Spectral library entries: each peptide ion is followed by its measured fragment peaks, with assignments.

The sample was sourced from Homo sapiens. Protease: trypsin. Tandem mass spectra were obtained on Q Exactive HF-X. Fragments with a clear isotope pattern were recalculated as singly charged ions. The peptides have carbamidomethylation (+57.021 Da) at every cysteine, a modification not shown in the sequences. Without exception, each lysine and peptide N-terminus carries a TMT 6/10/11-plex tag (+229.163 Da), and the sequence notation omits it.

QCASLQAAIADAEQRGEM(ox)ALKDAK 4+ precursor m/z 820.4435
101.0709 [0.013] (immonium Q)
110.0713 [0.022]
175.1191 [0.016]
201.1234 [0.012]
230.1703 [0.035] (tag ion)
230.1770 [0.025]
282.1088 [0.011]
289.1620 [0.018]
329.2369 [0.019]
358.2344 [0.025] (b1)
376.2761 [0.021] (y1)
403.2048 [0.036]
447.3166 [0.055] (y2)
518.2321 [0.017]
518.2628 [0.014] (b2)
562.3439 [0.013] (y3)
589.3008 [0.025] (b3)
649.2724 [0.025]
658.3218 [0.026] (b4-H2O)
676.3325 [0.051] (b4)
701.4401 [0.034]
720.4139 [0.033]
736.3048 [0.085]
771.4044 [0.026] (b5-H2O)
789.4172 [0.042] (b5)
791.4523 [0.020]
849.3884 [0.051]
852.4122 [0.021]
917.4749 [0.048] (b6)
919.6058 [0.011] (y4)
920.4928 [0.052]
939.4438 [0.019]
948.4565 [0.024]
988.5115 [0.066] (b7)
1032.6903 [0.011] (y5)
1033.5771 [0.024]
1059.5487 [0.042] (b8)
1103.7253 [0.027] (y6)
1120.6084 [0.015]
1186.7645 [0.014] (y7-CH4SO)
1358.6967 [0.029] (b11)
1372.8292 [0.017] (y9-CH4SO)
1571.9265 [0.046]
1656.9865 [0.030] (y11-CH4SO)
1698.9434 [0.015]
1720.9835 [0.017] (y11)
1727.8602 [0.015]
1745.8735 [0.025]
1815.9476 [0.016]
1843.9395 [0.028]
1857.0674 [0.147] (y13-CH4SO)
1921.0649 [0.068] (y13)
1931.9763 [0.011]
1942.9991 [0.012]
1972.0979 [0.023] (y14-CH4SO)
2001.0029 [0.028] (a17)
2028.9860 [0.012] (b17)
2043.1335 [0.039] (y15-CH4SO)
2047.0015 [0.020]
2108.1316 [0.017]
2129.0327 [0.011]
2156.2188 [0.029] (y16-CH4SO)
2198.0552 [0.026]
2216.0674 [0.039]
2220.2178 [0.013] (y16)
2227.2522 [0.039] (y17-CH4SO)
2298.2930 [0.036] (y18-CH4SO)
2315.1379 [0.013]
2426.3518 [0.012] (y19-CH4SO)
2626.4614 [0.011] (y21-CH4SO)
2768.4431 [0.049] (b22-CH4SO)
2832.4497 [0.018] (b22)
2857.5229 [0.027] (y23-CH4SO)
2899.4983 [0.015]
2970.5886 [0.010]
2985.5879 [0.024]
3040.6104 [0.031]
3057.6301 [0.272]
3104.6074 [0.022]
3121.6277 [0.102]
3128.7209 [0.056]
3144.6782 [0.015]
3197.7383 [0.057]
3214.7588 [1.000]
3262.7336 [0.063]
3279.7581 [0.400]
Match confidence: 0.99

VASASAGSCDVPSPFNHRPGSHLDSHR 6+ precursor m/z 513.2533
104.0528 [0.051]
110.0711 [0.369] (immonium H)
112.0504 [0.549]
120.0806 [0.184] (immonium F)
133.0429 [0.133] (immonium C(cam))
136.0617 [0.934]
136.0756 [0.190]
145.0604 [0.030]
152.0567 [0.043]
157.0606 [0.029]
157.0970 [0.190]
158.0924 [0.030] (y1-NH3)
167.0817 [0.067]
175.1189 [0.281] (y1)
181.0608 [0.029]
185.0555 [0.049]
185.0915 [0.056]
187.1076 [0.053]
187.6638 [0.029]
196.0723 [0.033]
205.3022 [0.031]
213.6578 [0.061]
213.6666 [0.558]
216.0976 [0.057] (internal SAG)
217.1331 [0.107]
230.1699 [0.279] (tag ion)
232.0827 [0.044]
239.6167 [0.029]
248.0702 [0.036]
248.1806 [0.113]
250.0931 [0.048]
276.0648 [0.160]
312.0490 [0.304]
329.2386 [0.141] (b1)
330.0591 [0.135]
333.5577 [0.028]
335.7083 [0.068]
349.7057 [0.095]
363.0959 [0.047] (internal SCD)
376.2749 [0.117]
399.2102 [0.208] (y3)
400.2758 [0.146] (b2)
406.3941 [0.077]
406.4198 [0.066]
406.4370 [0.034]
415.2090 [0.050]
416.7493 [0.031]
417.2506 [0.074]
469.2982 [0.078] (b3-H2O)
474.7823 [0.056]
482.7718 [0.054]
487.3069 [0.243] (b3)
500.5157 [0.050]
503.2435 [0.071] (y9²⁺)
520.9255 [0.084]
546.3439 [0.039]
547.6000 [0.052]
558.3448 [0.284] (b4)
568.7935 [0.039]
581.9521 [0.100] (y15³⁺)
597.3050 [0.034]
610.3429 [0.035]
627.3246 [0.066] (y5)
627.3671 [0.144] (b5-H2O)
629.0045 [0.056]
631.6903 [0.049]
643.4169 [0.035]
645.3764 [0.175] (b5)
652.8188 [0.033]
666.6873 [0.080]
667.3513 [0.033]
679.3726 [0.035]
689.3281 [0.031]
716.4142 [0.052] (b6)
755.4233 [0.071] (b7-H2O)
773.4346 [0.059] (b7)
820.3985 [0.068] (y14-NH3²⁺)
841.1303 [0.031]
1005.4858 [0.072] (y9)
1019.5924 [0.133]
1041.9779 [0.031]
1051.6461 [0.030]
1148.6367 [0.132]
1262.6814 [0.205]
1290.6599 [0.034]
1298.6482 [0.111] (y11)
1344.9412 [0.033]
1347.6226 [0.033]
1412.6864 [0.318] (y12)
1537.9594 [0.161]
1559.7556 [0.415] (y13)
1567.9427 [0.169]
1643.3004 [0.033]
1656.8074 [1.000] (y14)
1743.8403 [0.109] (y15)
1746.9421 [0.164]
2050.0688 [0.244]
2050.1843 [0.220]
2684.4045 [0.038]
3138.5276 [0.038]
Match confidence: 0.99